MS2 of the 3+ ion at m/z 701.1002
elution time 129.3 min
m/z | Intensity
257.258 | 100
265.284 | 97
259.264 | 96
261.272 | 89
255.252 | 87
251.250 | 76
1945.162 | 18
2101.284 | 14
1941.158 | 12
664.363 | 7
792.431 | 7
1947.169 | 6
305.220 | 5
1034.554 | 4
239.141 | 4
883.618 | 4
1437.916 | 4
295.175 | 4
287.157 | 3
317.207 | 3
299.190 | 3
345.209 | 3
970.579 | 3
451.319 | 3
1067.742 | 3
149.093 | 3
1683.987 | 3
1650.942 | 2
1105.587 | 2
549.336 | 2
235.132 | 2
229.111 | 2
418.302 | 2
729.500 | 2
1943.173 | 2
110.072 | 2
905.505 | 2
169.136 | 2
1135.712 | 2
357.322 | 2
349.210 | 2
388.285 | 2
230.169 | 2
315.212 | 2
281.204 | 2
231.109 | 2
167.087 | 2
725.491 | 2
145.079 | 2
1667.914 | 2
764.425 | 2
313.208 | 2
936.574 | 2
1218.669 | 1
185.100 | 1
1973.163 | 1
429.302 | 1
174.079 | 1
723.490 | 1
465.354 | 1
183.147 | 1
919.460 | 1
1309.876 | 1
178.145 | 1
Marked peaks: b1 = 418.30 | y1 = 451.32 | b2 = 549.34 | b3 = 664.36 | a4 = 764.43 | b4 = 792.43 | y2 = 883.62 | b5 = 905.51 | b6 = 1034.55 | y4 = 1067.74 | b7 = 1105.59 | b8 = 1218.67 | y6 = 1309.88 | y7 = 1437.92 | y9 = 1683.99 | prec = 2101.28
Top hit: [TMTpro]-LMDQLEALK[TMTpro]K[TMTpro] [90%]
Chemical formula: C76[13C]21H168N16[15N]6O25S | Error: -0.5 ppm | Share of listed intensity explained: 8% | Cleavages seen: 9 of 9 | Observed mass: 2100.279 Da

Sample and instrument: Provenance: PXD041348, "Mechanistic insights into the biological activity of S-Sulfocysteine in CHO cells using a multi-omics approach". The sample was sourced from Cricetulus griseus. Conditions of this sample: run type: fraction series; strain: CHO-K1 GS; material: cells; extract: tryptic peptides, high pH reversed-phase fraction; fraction: fraction 4. The protease here was trypsin. These spectra were measured on timsTOF Pro.